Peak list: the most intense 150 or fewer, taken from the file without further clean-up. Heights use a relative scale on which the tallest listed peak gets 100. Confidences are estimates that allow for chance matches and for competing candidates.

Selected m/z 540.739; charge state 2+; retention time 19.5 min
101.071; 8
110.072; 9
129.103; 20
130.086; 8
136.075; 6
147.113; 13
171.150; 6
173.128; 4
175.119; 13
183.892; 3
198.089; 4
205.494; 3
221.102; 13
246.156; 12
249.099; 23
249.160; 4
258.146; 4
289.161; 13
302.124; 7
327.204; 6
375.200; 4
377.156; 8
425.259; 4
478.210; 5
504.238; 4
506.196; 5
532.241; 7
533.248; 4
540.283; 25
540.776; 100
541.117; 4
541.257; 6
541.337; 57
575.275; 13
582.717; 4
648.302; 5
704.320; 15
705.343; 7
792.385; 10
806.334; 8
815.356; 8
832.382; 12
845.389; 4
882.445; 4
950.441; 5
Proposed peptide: (-17.03)-QHQEAEEAR - near certain
Chemical formula: C43H65N15O18; Calculated mass: 1079.4632 Da; Intensity explained: 29%; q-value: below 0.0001; Measured neutral mass: 1079.463 Da
Peak identities: 249.099 (b_2) | 704.320 (y_6) | 575.275 (y_5) | 175.119 (y_1) | 221.102 (a_2) | 832.382 (y_7) | 246.156 (y_2) | 110.072 (H immonium) | 815.356 (y_7-NH3) | 101.071 (Q immonium) | 377.156 (b_3) | 506.196 (b_4) | 375.200 (y_3) | 504.238 (y_4)

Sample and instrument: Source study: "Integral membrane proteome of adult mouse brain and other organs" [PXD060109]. The sample analysed here came from Mus musculus. Sample conditions: genotype: wild type; material: forebrain; extract: integral membrane fraction (carbonate-extracted); time: adult. The proteins were cleaved with trypsin.